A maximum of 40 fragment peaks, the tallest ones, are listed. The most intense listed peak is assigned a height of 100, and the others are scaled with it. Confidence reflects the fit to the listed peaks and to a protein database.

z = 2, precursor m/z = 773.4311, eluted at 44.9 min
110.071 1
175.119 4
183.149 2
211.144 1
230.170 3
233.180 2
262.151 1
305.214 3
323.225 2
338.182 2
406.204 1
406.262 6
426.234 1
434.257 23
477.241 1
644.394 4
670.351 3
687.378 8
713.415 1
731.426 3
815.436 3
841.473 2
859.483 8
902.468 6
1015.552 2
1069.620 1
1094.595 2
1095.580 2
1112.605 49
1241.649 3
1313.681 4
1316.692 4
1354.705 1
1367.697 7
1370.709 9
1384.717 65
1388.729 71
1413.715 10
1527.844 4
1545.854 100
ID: [TMTpro]-EPLSQPLASGSR
Match confidence: confident, 99%
Chemical formula: C60[13C]7H113N17[15N]2O22; Calculated monoisotopic mass: 1544.8483 Da; Explained intensity: 56%; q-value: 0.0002; Observed mass: 1544.848 Da; Order not shown by the fragments: P6-L7, S9-G10
Peaks accounted for: 175.119 = y1 | 262.151 = y2 | 305.214 = intact tag | 406.204 = y4 | 406.262 = a1 | 426.234 = int(PLSQ) | 434.257 = b1 | 477.241 = y5 | 644.394 = b3 | 670.351 = y7-17 | 687.378 = y7 | 713.415 = b4-18 | 731.426 = b4 | 815.436 = y8 | 841.473 = b5-18 | 859.483 = b5 | 902.468 = y9 | 1015.552 = y10 | 1069.620 = b7 | 1094.595 = y11-18 | 1095.580 = y11-17 | 1112.605 = y11 | 1354.705 = b11-17 | 1545.854 = p

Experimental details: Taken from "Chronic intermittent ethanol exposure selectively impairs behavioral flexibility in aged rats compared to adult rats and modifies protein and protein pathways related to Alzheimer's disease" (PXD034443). Derived from Rattus norvegicus. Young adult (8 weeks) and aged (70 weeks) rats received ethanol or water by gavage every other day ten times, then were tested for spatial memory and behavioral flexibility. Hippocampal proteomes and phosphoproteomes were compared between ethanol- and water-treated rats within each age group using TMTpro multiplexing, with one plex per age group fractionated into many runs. Conditions of this sample: material: hippocampus; time: aged (70 weeks old at start); tmt mix: ethanol gavage and water gavage rats; fraction: 22. The digest was prepared with trypsin. Measured on Q Exactive HF.